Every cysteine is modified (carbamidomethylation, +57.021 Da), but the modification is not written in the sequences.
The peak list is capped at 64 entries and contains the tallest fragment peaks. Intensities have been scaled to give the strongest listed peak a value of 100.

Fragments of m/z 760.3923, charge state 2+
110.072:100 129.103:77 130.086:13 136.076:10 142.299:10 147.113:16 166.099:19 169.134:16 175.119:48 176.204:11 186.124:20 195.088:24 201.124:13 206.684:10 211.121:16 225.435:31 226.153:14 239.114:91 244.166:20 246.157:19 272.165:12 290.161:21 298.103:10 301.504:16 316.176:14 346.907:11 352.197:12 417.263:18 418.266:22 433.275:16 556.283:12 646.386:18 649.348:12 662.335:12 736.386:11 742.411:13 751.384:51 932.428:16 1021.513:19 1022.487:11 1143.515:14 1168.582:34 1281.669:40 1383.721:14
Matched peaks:
110.072 H immonium
129.103 y1-H2O
130.086 y1-NH3
147.113 y1
186.124 internal-GK
211.121 a2
239.114 b2
352.197 b3
433.275 y4
556.283 b5
649.348 y6
736.386 y7
751.384 p-H2O^2
1021.513 y10
1168.582 y11
1281.669 y12
Proposed peptide: HTIFGEVSSETGKK
Match confidence: very strong, 99%
Elemental formula: C66H106N18O23 | Monoisotopic mass: 1518.7678 Da | Error: +1.5 ppm | Bond coverage: 8 of 13 | Residues whose order the peaks leave open: H1-T2, E6-V7, S9-E10, T11-K13

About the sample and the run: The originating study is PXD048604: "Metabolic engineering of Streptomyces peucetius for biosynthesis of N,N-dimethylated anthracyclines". The specimen is from Streptomyces peucetius subsp. caesius. The digestion used trypsin. MS instrument: Q Exactive HF | fragmentation: HCD.